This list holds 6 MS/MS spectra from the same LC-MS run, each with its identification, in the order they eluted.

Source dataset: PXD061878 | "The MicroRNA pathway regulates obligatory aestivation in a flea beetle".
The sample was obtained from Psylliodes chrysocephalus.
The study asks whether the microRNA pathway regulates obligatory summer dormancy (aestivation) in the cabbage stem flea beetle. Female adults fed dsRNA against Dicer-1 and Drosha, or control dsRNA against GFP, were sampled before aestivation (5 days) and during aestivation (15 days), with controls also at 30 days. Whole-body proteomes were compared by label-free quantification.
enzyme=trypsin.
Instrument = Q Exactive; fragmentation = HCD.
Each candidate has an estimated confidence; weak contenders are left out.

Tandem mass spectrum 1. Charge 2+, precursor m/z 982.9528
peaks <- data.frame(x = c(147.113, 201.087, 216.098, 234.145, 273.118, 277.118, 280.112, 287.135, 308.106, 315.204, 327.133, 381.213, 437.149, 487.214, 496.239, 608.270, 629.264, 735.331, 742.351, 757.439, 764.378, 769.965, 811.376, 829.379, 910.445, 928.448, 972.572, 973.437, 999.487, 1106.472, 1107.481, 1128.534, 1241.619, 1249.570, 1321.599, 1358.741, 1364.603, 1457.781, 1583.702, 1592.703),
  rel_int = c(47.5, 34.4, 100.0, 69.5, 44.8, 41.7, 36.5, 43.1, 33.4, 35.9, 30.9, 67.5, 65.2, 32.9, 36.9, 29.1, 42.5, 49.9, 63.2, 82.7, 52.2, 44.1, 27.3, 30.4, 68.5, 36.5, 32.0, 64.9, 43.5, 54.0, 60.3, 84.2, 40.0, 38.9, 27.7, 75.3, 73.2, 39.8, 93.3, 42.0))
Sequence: NTGVDIDSENAIC[+57.0215]DALEK isolated at M+1
Confidence: fairly confident
Bonds covered: 8 of 17
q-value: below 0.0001
Protein match: T-complex protein 1 subunit theta (PSYICH_LOCUS4085, A0A9P0CHY5)
Location: 477-494
Identified fragments:
ion	m/z
y1	147.113
b2	216.098
b3	273.118
b5	487.214
y6	735.331
precursor-H2O++	973.437
y11	1249.570
y12	1364.603
y14	1592.703

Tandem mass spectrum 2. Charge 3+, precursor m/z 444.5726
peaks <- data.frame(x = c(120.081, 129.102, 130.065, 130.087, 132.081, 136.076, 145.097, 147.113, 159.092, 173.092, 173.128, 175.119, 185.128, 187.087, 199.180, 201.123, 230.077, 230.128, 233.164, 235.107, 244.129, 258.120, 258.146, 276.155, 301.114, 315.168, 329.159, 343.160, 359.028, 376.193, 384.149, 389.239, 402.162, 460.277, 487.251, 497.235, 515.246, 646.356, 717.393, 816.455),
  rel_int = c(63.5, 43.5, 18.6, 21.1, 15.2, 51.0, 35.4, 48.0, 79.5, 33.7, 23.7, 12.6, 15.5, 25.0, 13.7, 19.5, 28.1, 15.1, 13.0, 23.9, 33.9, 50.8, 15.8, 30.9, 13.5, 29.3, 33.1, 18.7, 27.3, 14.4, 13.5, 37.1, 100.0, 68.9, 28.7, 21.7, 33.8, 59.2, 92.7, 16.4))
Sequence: TANDIVAWALEK isolated at M+1
Confidence: confident
Bonds covered: 9 of 11
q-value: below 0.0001
Protein match: Protein disulfide-isomerase A6 homolog (PSYICH_LOCUS4479, A0A9P0CPK9)
Location: 246-257
Identified fragments:
ion	m/z
y1-H2O	129.102
y1-NH3	130.087
a2	145.097
y1	147.113
imm W	159.092
b2	173.092
int AL	185.128
int ND	230.077
y2-H2O	258.146
y2	276.155
int AND	301.114
y5-NH3++	315.168
int AWA	329.159
int NDI	343.160
b4-H2O	384.149
y3	389.239
b4	402.162
y4	460.277
a5	487.251
b5-H2O	497.235
b5	515.246
y5	646.356
y6	717.393
y7	816.455

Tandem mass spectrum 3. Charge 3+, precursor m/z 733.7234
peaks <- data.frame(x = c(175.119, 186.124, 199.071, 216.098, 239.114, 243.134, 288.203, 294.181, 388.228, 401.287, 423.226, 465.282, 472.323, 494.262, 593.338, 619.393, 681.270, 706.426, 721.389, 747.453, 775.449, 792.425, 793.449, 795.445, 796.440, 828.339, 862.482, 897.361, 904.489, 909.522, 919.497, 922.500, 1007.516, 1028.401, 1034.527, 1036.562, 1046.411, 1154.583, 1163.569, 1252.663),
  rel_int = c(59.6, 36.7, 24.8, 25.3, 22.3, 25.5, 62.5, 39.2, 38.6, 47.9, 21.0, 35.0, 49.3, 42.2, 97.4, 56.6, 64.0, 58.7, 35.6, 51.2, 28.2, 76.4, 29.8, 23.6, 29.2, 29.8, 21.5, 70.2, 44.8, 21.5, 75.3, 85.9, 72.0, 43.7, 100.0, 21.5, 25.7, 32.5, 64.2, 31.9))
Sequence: HTILQLSELEDGDQFAIIR isolated at M+1
Confidence: confident
Bonds covered: 16 of 18
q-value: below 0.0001
Protein match: Vitellogenin (PSYICH_LOCUS4159, A0A9P0GA57)
Location: 730-748
Identified fragments:
ion	m/z
y1	175.119
b2	239.114
int EL	243.134
y2	288.203
b7-H2O++	388.228
y3	401.287
y7-NH3++	423.226
b4	465.282
y4	472.323
b5	593.338
y5	619.393
b6	706.426
y6	747.453
b7-H2O	775.449
b7	793.449
y7	862.482
b8-H2O	904.489
y8	919.497
b8	922.500
y9	1034.527
y10	1163.569

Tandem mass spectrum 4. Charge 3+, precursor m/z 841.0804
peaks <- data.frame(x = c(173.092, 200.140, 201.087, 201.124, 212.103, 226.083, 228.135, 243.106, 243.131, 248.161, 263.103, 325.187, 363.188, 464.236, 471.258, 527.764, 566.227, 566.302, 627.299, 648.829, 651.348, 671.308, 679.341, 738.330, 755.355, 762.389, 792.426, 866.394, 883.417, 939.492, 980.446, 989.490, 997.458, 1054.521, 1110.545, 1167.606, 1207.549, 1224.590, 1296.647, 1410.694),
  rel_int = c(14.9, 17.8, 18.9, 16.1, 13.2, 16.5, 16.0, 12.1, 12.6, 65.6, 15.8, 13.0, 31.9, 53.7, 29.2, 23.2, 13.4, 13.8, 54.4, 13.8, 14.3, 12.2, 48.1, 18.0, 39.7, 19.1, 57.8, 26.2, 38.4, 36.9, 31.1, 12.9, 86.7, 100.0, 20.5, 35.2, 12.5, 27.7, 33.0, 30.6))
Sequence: AELDHLLFDLENLNQQYTDTK isolated at M+1
Confidence: confident
Bonds covered: 15 of 20
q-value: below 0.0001
Protein match: KASH domain-containing protein (PSYICH_LOCUS12718, A0A9P0D983)
Location: 1327-1347
Identified fragments:
ion	m/z
a2	173.092
int NL-CO	200.140
b2	201.087
int NL	228.135
y2	248.161
int FD	263.103
y3	363.188
y4	464.236
b9++	527.764
y5	627.299
b11++	648.829
a6	651.348
b6	679.341
y6-NH3	738.330
y6	755.355
b13++	762.389
b7	792.426
y7-NH3	866.394
y7	883.417
b8	939.492
y8	997.458
b9	1054.521
y9	1110.545
b10	1167.606
y10-NH3	1207.549
y10	1224.590
b11	1296.647
b12	1410.694

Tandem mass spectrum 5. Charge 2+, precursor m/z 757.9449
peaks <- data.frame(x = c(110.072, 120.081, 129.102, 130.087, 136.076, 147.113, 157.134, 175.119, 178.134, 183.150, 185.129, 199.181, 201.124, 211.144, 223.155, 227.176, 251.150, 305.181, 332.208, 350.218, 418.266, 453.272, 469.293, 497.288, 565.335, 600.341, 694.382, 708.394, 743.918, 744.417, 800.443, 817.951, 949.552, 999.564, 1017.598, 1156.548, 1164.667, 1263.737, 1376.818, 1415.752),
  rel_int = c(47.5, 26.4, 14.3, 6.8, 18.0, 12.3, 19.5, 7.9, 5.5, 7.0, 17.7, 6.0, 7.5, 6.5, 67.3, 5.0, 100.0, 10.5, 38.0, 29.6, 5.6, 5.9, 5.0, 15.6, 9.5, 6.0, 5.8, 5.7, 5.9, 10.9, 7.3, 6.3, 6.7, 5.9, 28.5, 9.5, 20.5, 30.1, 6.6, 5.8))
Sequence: HLVFPLLEFLSAK isolated at M+1
Confidence: confident
Bonds covered: 9 of 12
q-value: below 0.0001
Protein match: Eukaryotic translation initiation factor 3 subunit E (PSYICH_LOCUS14925, A0A9P0D885)
Location: 17-29
Identified fragments:
ion	m/z
imm H	110.072
imm F	120.081
y1-H2O	129.102
y1-NH3	130.087
y1	147.113
int PL-CO	183.150
int LL-CO	199.181
y2-NH3	201.124
int PL	211.144
a2	223.155
int LL	227.176
b2	251.150
y3	305.181
b3-H2O	332.208
b3	350.218
y4	418.266
int PLLE	453.272
a4	469.293
b4	497.288
y5	565.335
int PLLEF	600.341
y6	694.382
b8	949.552
y9	1017.598
y10	1164.667
y11	1263.737
y12	1376.818

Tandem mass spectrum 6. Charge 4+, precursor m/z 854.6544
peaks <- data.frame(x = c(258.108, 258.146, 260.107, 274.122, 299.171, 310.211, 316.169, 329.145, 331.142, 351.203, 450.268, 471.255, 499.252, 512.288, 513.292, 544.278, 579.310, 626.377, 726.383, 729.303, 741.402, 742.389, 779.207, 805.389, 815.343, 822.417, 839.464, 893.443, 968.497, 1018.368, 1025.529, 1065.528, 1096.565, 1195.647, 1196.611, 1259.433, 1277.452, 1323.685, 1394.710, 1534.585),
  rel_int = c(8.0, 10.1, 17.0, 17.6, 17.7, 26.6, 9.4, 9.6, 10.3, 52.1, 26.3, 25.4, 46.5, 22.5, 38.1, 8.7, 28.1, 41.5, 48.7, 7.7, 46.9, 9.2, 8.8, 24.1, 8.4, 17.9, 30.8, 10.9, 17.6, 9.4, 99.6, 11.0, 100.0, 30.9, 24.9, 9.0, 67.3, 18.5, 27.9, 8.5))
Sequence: AAADGIDDC[+57.0215]EGSDLSGLLC[+57.0215]VAQVAGELFEVFGK isolated at M+2
Confidence: confident
Bonds covered: 17 of 32
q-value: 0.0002
Protein match: Uncharacterized protein (PSYICH_LOCUS3200, A0A9P0CL25)
Location: 162-194
Identified fragments:
ion	m/z
int AAD	258.108
int LSG	258.146
int C[+57.0215]V	260.107
int LC[+57.0215]	274.122
int VAQ	299.171
b4	329.145
int C[+57.0215]VA	331.142
y3	351.203
y4	450.268
a6	471.255
b6	499.252
y5	579.310
y6	726.383
b8	729.303
y7	839.464
y8	968.497
b10	1018.368
y9	1025.529
y10	1096.565
y11	1195.647
b13-H2O	1259.433
b13	1277.452
y12	1323.685
y13	1394.710
b16	1534.585